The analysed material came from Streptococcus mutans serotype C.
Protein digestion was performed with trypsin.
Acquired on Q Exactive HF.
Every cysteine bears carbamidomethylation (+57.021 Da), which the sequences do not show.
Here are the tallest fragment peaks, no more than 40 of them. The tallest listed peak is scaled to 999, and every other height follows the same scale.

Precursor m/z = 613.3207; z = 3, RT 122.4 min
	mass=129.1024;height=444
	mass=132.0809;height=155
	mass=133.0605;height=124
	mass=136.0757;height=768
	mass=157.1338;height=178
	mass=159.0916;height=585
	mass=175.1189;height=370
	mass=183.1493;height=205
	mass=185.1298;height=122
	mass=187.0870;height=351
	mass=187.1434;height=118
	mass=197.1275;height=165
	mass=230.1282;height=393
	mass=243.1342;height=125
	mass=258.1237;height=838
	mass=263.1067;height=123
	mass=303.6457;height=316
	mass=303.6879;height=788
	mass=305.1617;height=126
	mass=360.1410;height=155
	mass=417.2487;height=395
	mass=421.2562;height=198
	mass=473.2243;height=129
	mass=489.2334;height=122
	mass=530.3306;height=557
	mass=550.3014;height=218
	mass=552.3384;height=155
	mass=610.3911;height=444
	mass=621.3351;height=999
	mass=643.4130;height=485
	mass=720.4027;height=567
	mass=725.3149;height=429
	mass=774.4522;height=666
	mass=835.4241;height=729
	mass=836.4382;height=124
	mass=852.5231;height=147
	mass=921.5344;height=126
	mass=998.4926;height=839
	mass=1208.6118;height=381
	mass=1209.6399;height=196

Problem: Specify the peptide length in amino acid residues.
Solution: 16 amino acid residues.

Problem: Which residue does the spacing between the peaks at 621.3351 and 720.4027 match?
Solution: Measured gap 99.0676 versus residue mass 99.0684: a match to valine (V).

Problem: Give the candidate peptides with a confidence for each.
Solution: AWIASTPIYDVAEVFR (secure, 99%)

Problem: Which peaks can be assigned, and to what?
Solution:
y1	175.1189
y3	421.2562
y4	550.3014
y5	621.3351
y6	720.4027
y7	835.4241
y8	998.4926
b2	258.1237
y2-NH3	305.1617
a2	230.1282
IA-CO internal	157.1338
IA internal	185.1298
PIYD internal	489.2334
imm(Y)	136.0757
imm(W)	159.0916

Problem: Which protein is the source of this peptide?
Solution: Alpha/beta hydrolase (IGS65_004360, A0AAX1K5T6), residues 251 to 266.

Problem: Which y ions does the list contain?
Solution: y1, y3, y4, y5, y6, y7 and y8.